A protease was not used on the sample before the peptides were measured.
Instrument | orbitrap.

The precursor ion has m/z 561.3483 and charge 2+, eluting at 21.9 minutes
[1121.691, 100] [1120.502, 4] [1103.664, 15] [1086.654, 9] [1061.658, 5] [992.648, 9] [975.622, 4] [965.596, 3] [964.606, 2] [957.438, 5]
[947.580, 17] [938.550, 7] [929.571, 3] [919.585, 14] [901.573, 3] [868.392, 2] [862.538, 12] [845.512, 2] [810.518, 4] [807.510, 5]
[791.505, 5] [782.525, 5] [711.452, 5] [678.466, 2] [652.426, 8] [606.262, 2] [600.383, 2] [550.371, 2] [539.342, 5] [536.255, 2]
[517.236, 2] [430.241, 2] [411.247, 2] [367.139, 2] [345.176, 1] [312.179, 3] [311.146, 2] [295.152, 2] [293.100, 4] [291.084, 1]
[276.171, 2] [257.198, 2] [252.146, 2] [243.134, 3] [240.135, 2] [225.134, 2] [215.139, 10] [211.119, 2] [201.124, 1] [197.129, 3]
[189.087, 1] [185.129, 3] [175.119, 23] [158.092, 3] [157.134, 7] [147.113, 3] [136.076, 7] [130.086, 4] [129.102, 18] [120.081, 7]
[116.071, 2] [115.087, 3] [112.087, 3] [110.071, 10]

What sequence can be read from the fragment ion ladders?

At charge 2+, a precursor m/z of 561.3483 gives a neutral mass of 1120.682 Da.

y series, reading in from the C-terminus, initial value water plus a proton (19.018):
y1 175.119: +156.101 = R
y2 312.179: +137.060 = H
y3 411.247: +99.068 = V
y4 539.342: +128.095 = K
y5 652.426: +113.084 = L/I
y(n) 992.648: +340.222 = a gap of unknown composition
Intact peptide (MH+) less the final y ion: 129.04 = E

The b ions, taken from the N-terminus, build up from a proton (1.007):
b2 243.134: +242.127 = a gap (could be E + L/I, or K + N, in either order)
b(n) 711.452: +468.318 = a gap of unknown composition
b(n) 810.518: +99.066 = V
b(n) 947.580: +137.062 = H
The gap from the last b ion to the whole peptide (MH+, less water) is 156.10, which corresponds to R

The complement of y 992.648 lies 113.09 from b 243.134: L/I
The complement of y 652.426 lies 227.14 from b 243.134: a gap (could be A + R, or L/I + N, or Q + V, in either order)

Together the steps give EL[227.14]LKVHR, with each open stretch written as its mass. Leu and Ile weigh the same, so both are written L.

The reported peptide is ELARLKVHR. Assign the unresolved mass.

AR accounts for the 227.14 gap (calc. 227.138).
Peptide mass: 1120.683 Da (calculated).

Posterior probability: 99%
Assignments:
prec	1121.69
y1	175.12
b8	947.58
a8	919.59
y7-NH3	862.54
immonium H	110.07
a2	215.14
y8	992.65
y5	652.43
y6-NH3	791.51
y4	539.34
a7	782.53
b6	711.45
b7	810.52
y8-NH3	975.62
immonium R-NH3	112.09
b8-H2O	929.57
b2	243.13
y1-NH3	158.09
y2	312.18
y2-NH3	295.15
y3	411.25